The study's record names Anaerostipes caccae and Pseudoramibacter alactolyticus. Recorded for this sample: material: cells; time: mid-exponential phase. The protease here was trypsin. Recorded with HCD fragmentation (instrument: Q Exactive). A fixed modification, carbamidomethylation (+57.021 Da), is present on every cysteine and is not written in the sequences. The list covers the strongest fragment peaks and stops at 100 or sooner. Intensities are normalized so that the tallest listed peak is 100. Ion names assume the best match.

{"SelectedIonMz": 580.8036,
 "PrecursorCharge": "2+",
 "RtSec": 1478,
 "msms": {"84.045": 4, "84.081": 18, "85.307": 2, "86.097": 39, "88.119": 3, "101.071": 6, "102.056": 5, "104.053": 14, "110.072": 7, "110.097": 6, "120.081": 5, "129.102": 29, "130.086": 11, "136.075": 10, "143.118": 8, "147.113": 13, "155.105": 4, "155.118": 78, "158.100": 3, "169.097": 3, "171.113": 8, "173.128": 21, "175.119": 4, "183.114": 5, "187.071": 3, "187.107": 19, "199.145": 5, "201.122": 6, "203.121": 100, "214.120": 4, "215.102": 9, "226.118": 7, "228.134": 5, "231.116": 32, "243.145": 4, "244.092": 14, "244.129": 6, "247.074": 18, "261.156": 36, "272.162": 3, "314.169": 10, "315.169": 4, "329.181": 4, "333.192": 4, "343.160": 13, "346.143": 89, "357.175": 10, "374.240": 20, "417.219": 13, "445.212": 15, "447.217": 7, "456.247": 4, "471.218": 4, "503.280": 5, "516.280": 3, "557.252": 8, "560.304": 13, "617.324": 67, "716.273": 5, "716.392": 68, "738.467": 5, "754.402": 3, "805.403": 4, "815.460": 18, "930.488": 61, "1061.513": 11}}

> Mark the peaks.
147.113 y1, 261.156 y2, 374.240 y3, 503.280 y4, 560.304 y5, 617.324 y6, 716.392 y7, 815.460 y8, 930.488 y9, 231.116 b2, 346.143 b3, 445.212 b4, 129.102 y1-18, 130.086 y1-17, 243.145 y2-18, 244.129 y2-17, 203.121 a2, 417.219 a4, 187.071 int. GE, 187.107 int. DV-28, 199.145 int. VV, 214.120 int. VGG, 215.102 int. DV, 228.134 int. IN, 244.092 int. GGE, 247.074 int. MD, 314.169 int. DVV, 343.160 int. VGGE, 357.175 int. EIN, 84.045 imm. E-18, 84.081 imm. K-17, 86.097 imm. L/I, 102.056 imm. E, 104.053 imm. M

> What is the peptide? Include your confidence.
* VMDVVGGEINK	99%

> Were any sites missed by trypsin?
None were missed.

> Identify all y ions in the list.
y1, y2, y3, y4, y5, y6, y7, y8 and y9.

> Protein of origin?
Glycosyl hydrolase family 25 (HMP0721_0693, E6MFB0, Pseudoramibacter alactolyticus), residues 102 to 112.

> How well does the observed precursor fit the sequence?
Error +1.7 ppm vs. calculated m/z 580.8026.